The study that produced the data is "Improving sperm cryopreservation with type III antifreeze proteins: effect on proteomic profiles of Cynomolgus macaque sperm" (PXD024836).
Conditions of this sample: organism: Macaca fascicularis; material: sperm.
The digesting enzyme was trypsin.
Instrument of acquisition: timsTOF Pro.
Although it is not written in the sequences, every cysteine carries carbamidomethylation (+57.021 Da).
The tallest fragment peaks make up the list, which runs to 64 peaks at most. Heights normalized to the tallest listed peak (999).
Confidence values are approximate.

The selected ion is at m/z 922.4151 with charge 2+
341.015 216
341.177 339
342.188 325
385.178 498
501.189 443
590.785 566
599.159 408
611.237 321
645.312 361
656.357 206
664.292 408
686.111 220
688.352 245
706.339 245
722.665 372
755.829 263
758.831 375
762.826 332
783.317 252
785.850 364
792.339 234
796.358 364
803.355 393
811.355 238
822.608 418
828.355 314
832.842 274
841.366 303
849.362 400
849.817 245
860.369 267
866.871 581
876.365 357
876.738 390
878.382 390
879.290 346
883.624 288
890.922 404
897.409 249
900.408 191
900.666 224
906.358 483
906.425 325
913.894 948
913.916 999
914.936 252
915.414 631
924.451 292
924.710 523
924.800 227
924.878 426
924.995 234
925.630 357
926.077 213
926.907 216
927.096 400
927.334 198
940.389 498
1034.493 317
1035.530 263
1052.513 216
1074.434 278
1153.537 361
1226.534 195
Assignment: no reliable match